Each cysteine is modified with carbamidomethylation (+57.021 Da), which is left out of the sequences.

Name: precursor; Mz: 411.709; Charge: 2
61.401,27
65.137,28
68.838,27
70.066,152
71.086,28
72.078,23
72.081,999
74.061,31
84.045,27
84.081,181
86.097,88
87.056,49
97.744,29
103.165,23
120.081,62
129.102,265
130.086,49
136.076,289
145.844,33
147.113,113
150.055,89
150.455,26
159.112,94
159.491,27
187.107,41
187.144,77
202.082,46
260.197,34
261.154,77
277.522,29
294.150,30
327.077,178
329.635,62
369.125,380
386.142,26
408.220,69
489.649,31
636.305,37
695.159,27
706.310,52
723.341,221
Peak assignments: 72.081 imm V, 84.081 imm K-NH3, 87.056 imm N, 120.081 imm F, 129.102 y1-H2O, 130.086 y1-NH3, 147.113 y1, 159.112 a2, 187.107 b2, 202.082 internal SN, 261.154 y2, 408.220 y3, 636.305 y5, 706.310 y6-NH3, 723.341 y6
Candidate: VSNNFNK
Est. probability: 99%
Competing matches: none
Chemical formula: C35H55N11O12
Intensity explained: 56%
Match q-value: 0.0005
Measured neutral mass: 821.403 Da

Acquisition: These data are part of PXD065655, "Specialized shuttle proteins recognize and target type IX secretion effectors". The sample material stems from Flavobacterium johnsoniae. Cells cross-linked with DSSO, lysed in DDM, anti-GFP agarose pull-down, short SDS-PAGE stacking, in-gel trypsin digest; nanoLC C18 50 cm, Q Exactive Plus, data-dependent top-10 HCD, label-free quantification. Experimental condition: strain: CJ1827 (streptomycin-resistant derivative of ATCC 17061); material: cell lysate; medium: Casitone Yeast Extract (CYE); extract: anti-GFP co-immunoprecipitation after DSSO cross-linking. The sample was digested using trypsin. The mass spectrometer used for acquisition was Q Exactive Plus. Fragments with a clear isotope pattern were recalculated as singly charged ions.